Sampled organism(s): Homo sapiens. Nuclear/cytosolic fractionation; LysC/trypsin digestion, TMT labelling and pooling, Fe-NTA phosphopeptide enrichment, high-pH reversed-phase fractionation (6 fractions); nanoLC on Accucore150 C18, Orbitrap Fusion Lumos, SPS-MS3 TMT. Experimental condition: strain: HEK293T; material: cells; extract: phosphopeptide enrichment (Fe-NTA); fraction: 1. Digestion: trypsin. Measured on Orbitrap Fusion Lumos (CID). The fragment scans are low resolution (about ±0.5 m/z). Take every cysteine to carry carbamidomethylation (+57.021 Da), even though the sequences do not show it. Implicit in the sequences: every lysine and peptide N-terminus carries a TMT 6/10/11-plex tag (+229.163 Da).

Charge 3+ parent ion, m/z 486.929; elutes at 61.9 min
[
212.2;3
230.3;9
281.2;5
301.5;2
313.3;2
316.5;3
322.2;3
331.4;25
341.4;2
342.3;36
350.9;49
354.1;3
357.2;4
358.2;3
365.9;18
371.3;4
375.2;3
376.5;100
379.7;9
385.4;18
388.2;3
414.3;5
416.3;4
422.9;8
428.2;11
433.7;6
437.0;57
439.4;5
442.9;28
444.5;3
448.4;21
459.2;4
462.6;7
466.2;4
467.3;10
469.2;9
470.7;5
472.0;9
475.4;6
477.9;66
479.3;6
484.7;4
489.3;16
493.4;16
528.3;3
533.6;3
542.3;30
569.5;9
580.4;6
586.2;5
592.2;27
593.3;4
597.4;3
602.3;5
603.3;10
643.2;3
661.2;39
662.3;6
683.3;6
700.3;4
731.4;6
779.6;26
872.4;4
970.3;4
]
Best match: TFNS[+79.9663]PNLK [0.99]
Mods: phosphorylation on S4
Share of listed intensity explained: 59%
Bonds covered: 6 of 7
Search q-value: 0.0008
From protein: Roundabout homolog 1 (ROBO1, Q9Y6N7)
Position in protein: 1052-1059
Protein's organism: Homo sapiens
Observed mass: 1457.765 Da
Order taken from the database: T1-F2
Fragment assignments:
331.4  b4-H3PO4++ or b1+
350.9  y4++
376.5  y1+
379.7  b5-H3PO4++
385.4  y5-H3PO4++
437.0  b6-H3PO4++
477.9  b2+
489.3  y2+
493.4  b7-H3PO4++
542.3  b7++
592.2  b3+
593.3  b3+ iso1
603.3  y3+
661.2  b4-H3PO4+
662.3  b4-H3PO4+ iso1
700.3  y4+
872.4  b6-H3PO4+
970.3  b6+